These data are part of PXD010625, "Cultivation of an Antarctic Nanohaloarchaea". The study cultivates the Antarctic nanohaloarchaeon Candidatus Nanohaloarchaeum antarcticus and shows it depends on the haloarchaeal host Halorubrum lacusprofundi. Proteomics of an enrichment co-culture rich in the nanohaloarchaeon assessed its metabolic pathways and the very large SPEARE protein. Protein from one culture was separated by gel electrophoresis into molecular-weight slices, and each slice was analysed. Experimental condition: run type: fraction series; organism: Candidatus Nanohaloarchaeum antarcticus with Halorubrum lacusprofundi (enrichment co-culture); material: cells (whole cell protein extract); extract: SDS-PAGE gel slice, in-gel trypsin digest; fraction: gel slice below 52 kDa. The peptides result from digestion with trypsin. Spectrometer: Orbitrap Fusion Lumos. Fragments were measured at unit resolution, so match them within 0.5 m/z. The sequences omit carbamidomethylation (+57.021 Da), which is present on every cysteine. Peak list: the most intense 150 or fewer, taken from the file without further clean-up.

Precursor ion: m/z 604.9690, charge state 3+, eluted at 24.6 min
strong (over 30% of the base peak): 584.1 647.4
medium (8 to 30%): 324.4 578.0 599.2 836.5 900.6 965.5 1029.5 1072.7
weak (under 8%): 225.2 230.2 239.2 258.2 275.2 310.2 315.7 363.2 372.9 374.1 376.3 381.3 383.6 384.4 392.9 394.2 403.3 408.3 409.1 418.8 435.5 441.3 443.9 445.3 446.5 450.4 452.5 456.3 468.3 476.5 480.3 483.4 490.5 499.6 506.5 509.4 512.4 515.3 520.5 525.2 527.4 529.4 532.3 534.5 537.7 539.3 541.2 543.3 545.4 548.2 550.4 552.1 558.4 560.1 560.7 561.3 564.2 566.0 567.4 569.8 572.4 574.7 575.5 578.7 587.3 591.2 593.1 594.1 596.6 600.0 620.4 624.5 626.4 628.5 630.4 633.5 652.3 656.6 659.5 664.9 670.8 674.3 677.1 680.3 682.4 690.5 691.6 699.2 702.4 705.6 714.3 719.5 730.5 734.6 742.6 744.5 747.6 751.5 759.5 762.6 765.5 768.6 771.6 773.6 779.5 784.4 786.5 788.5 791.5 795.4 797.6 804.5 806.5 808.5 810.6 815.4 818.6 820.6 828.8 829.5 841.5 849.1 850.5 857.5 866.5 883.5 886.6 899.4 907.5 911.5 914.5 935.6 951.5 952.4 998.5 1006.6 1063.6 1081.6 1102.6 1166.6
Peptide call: VRGVAM[Oxidation]NAVDHPFGGGGR
Confidence: 0.99
Mods: oxidation on M6
Monoisotopic mass: 1811.8849 Da
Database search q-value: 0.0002
Identified fragments:
324.4: y7^2
403.3: y5
450.4: y9^2
550.4: y6
584.1: b11^2
599.2: precursor-H2O^3
647.4: y7
744.5: b7
779.5: y16^2
784.4: y8
791.5: b16^2
815.4: b8
899.4: y9
914.5: b9
998.5: y10
1029.5: b10
1166.6: b11